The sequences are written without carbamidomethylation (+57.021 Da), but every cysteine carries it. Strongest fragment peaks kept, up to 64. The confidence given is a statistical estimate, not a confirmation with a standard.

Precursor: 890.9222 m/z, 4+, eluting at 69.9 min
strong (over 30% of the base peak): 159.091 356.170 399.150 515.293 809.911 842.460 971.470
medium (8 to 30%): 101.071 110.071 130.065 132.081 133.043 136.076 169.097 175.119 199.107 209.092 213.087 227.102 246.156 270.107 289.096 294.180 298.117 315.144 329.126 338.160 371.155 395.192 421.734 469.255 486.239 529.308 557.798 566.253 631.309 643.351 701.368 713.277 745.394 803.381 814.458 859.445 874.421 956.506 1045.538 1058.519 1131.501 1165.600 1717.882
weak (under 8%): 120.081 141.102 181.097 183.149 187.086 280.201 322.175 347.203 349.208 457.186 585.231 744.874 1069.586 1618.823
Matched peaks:
175.119  y1 +R
246.156  y2 +A
347.203  y3 +T
515.293  y5 +PA
643.351  y6 +Q
803.381  y7 +C
874.421  y8 +A
971.470  y9 +P
486.239  y9++
1131.501  y10 +C
566.253  y10++
356.170  b3 +AFH
469.255  b4 +L
1045.538  b8
745.394  b12++
1618.823  b13 +E
809.911  b13++
1717.882  b14 +V
859.445  b14++
1058.519  b18++
338.160  b3-H2O
141.102  internal-PA-CO
169.097  internal-PA
213.087  internal-PD
270.107  internal-PDG
289.096  internal-QC
315.144  internal-WQ
329.126  internal-CPA
399.150  internal-PDGE
457.186  internal-QCPA
585.231  internal-PDGEW
101.071  Q immonium
110.071  H immonium
120.081  F immonium
133.043  C(cam) immonium
136.076  Y immonium
159.091  W immonium
Rank 1: AFHLFCLRPALYEVPDGEWQCPACQPATAR, probability 0.99
Calculated mass: 3559.6588 Da
Matched intensity: 69%
Bonds covered: 16 of 29
From protein: Tyrosine-protein kinase BAZ1B (BAZ1B, Q9UIG0)
Position in protein: 1208-1237
Organism: Homo sapiens
Neutral mass: 3559.660 Da
Residues the ladder does not order: A1-H3, F5-R8, P9-Y12, P15-E18, W19-Q20, P26-A27

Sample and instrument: Organism of origin: Homo sapiens. Proteolytic enzyme: trypsin. Instrument used: Q Exactive. Fragmentation used: HCD.